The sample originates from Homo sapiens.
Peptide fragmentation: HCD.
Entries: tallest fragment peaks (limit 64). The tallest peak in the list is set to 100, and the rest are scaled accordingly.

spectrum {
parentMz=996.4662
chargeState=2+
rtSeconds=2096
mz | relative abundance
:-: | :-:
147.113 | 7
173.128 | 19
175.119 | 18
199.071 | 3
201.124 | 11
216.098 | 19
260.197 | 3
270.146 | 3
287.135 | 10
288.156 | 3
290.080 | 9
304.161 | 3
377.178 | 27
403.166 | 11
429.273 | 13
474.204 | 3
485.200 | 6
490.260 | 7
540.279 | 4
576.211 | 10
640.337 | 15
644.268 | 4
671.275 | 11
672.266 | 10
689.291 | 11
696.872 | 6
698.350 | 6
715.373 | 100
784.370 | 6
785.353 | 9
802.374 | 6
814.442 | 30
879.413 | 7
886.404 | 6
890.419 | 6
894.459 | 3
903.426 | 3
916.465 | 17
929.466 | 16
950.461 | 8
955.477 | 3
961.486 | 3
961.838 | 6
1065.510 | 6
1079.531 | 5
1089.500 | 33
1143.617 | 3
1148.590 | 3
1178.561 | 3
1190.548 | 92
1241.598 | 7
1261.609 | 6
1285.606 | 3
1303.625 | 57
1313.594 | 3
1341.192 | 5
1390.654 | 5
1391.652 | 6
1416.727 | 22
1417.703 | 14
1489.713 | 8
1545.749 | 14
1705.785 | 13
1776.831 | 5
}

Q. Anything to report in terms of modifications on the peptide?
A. Yes. The peptide carries the following: carbamidomethylation on C4 and carbamidomethylation on C9.

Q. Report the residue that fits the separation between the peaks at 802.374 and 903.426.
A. The match is threonine (T): gap 101.052, residue mass 101.048.

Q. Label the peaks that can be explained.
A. {"int(IS-CO)": 173.13, "y1": 175.12, "b2-NH3": 199.07, "int(IS)": 201.12, "b2": 216.10, "b3": 287.14, "int(C(cam)E)": 290.08, "y3": 377.18, "int(C(cam)EL)": 403.17, "int(AC(cam)EL)": 474.20, "y4": 490.26, "b5": 576.21, "b6-H2O": 671.28, "b6-NH3": 672.27, "b6": 689.29, "y6-NH3": 698.35, "y6": 715.37, "b7-H2O": 784.37, "b7-NH3": 785.35, "b7": 802.37, "y7": 814.44, "b8-NH3": 886.40, "b8": 903.43, "y8": 929.47, "y9": 1089.50, "y10": 1190.55, "y11-H2O": 1285.61, "y11": 1303.63, "y12": 1416.73, "y13": 1545.75, "y14": 1705.79, "y15": 1776.83}

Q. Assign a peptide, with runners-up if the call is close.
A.
#1 NTAC(cam)ELLTC(cam)DVPQISDR (0.99)